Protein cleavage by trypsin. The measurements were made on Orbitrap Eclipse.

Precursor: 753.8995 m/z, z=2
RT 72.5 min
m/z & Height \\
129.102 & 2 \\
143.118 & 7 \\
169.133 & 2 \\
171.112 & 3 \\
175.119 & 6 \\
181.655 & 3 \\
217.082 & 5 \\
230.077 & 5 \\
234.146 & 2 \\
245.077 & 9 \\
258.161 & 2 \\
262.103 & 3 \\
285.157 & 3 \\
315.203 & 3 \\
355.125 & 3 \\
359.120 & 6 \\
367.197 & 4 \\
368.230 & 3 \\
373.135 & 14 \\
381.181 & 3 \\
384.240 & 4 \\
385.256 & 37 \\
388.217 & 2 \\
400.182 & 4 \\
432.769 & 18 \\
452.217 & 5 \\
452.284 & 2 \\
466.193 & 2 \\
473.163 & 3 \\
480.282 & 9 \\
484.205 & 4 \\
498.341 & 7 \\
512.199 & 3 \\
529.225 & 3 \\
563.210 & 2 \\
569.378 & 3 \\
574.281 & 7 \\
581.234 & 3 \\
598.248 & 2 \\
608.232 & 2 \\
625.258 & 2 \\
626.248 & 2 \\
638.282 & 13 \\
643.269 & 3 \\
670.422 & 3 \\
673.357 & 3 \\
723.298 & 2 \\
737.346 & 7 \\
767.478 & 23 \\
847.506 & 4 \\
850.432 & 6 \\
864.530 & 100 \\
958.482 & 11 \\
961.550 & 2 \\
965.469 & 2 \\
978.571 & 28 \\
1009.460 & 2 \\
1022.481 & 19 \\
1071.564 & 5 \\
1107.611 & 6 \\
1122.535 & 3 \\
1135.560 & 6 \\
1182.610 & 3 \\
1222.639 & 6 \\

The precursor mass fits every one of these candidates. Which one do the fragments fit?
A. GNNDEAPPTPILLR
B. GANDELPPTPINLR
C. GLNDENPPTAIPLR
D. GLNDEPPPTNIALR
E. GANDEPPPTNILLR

The answer is C. Totals of matched b and y ions: 1 for A, 1 for B, 19 for C, 8 for D and 1 for E.

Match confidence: 0.99
Explained peaks: 143.118: a2 | 171.112: b2 | 175.119: y1 | 230.077: ND internal | 285.157: b3 | 359.120: NDE internal | 367.197: PPTA internal | 368.230: y3-17 | 384.240: y7^2+ | 385.256: y3 | 400.182: b4 | 432.769: y8^2+ | 473.163: NDEN internal | 480.282: PPTAI internal | 498.341: y4 | 512.199: b5-17 | 529.225: b5 | 569.378: y5 | 625.258: b6-18 | 626.248: b6-17 | 643.269: b6 | 670.422: y6 | 723.298: b7-17 | 767.478: y7 | 847.506: y8-17 | 864.530: y8 | 961.550: y9-17 | 978.571: y9 | 1009.460: b10 | 1107.611: y10 | 1122.535: b11 | 1222.639: y11
Probable co-eluting peptide: DEQIGDLVGEAM[Oxidation]SK (2+, m/z 754.35): 234.146: y2 | 245.077: b2 | 373.135: b3 | 381.181: y3 | 452.217: y4 | 638.282: y6 | 737.346: y7 | 850.432: y8 | 1022.481: y10 | 1135.560: y11